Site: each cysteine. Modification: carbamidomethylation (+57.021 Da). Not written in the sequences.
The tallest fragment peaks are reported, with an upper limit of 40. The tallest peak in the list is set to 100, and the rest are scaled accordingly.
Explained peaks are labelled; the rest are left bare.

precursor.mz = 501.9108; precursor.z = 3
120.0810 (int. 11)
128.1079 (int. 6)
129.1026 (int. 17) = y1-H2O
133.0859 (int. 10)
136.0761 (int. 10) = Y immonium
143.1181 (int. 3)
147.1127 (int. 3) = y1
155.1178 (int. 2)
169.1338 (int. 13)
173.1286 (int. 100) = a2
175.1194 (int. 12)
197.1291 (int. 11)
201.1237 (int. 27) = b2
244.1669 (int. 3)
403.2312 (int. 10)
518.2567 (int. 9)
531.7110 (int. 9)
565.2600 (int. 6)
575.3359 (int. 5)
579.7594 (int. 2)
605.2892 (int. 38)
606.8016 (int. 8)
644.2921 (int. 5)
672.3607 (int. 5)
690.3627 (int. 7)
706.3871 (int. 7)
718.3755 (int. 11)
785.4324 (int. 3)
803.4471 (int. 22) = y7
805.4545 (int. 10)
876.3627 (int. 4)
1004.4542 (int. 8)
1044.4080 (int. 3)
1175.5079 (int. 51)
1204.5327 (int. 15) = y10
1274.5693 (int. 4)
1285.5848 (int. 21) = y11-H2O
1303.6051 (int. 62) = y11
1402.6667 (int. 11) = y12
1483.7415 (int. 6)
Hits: {"TVVAEYAIAQCLK plus a calcium ion in place of two protons (+37.947 Da), site not determined": 0.40}
Neutral mass: 1502.711 Da

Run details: The analysed material came from Verticillium dahliae JR2. Conditions of this sample: strain: JR2; material: mycelium; medium: simulated xylem medium; time: 2 days; extract: GFP pull-down eluate. The enzyme used for digestion was trypsin. Run on Q Exactive HF. Processing: isotope clusters collapsed and converted to charge 1; other peaks left as measured.